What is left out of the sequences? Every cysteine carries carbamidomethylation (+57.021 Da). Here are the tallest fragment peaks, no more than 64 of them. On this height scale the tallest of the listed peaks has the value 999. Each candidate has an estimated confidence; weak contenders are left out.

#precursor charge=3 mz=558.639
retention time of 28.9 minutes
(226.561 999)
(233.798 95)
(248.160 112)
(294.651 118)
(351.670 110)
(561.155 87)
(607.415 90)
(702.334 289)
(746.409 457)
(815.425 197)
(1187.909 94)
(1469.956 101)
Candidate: ARAAAM[+15.9949]NIIPTTTGAAK
Match confidence: fairly confident
Other possibilities: none close
Mods: oxidation on M6
Molecular formula: C70H124N22O23S
Calculated monoisotopic mass: 1672.8930 Da
Explained intensity: 43%
Backbone bonds with an ion: 4 of 16
Source protein: Glyceraldehyde-3-phosphate dehydrogenase (SAMN02745226_01588, A0A1M7T5U4)
Precursor neutral mass: 1672.895 Da
Order not fixed by the main ion series: A1-M6, P10-K17
Assigned peaks:
294.651,b6 2+
351.670,b7 2+
702.334,b7
746.409,y8
815.425,b8

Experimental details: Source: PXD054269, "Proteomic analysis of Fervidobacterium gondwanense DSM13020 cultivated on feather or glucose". Source organism: Fervidobacterium gondwanense DSM 13020. Sample details: strain: DSM 13020; genome: CP126501. The sample was digested using trypsin. Acquisition instrument: Orbitrap Exploris 480.